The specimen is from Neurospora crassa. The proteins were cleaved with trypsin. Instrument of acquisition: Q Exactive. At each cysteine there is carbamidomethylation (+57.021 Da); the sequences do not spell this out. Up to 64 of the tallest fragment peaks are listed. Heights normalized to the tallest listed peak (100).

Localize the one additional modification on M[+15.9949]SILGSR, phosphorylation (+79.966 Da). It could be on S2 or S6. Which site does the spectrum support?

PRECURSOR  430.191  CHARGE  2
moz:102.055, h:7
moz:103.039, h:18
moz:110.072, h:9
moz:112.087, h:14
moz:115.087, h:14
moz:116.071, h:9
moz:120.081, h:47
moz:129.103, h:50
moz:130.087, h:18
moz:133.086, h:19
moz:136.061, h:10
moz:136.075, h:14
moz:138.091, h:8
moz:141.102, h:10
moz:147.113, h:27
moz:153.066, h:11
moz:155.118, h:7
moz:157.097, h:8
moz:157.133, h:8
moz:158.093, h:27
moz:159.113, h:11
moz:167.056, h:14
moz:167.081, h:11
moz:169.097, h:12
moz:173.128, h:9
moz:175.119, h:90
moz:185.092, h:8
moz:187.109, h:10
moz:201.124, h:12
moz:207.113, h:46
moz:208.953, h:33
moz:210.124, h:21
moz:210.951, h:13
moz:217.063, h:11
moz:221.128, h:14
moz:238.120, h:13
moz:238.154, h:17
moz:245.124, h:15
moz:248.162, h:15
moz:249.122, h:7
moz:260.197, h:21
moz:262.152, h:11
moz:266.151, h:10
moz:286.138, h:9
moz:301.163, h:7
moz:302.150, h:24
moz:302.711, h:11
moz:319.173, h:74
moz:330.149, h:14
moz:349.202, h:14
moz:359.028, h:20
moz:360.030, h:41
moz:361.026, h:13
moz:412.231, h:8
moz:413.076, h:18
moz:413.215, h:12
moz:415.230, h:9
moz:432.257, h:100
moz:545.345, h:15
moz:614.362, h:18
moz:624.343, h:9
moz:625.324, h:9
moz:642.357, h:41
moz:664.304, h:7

M[+15.9949]S[+79.9663]ILGSR, with S2 as the site. On the basis of y3 at 319.173, y4 at 432.257 and y5 at 545.345, the site that fits is S2, not S6.

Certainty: high
Peak assignments:
175.119: y1 +R
262.152: y2 +S
319.173: y3 +G
432.257: y4 +L
545.345: y5 +I
158.093: y1-17
245.124: y2-17
301.163: y3-18
302.150: y3-17
415.230: y4-17
614.362: y6-98
217.063: b2-98
330.149: b3-98
112.087: immonium R-17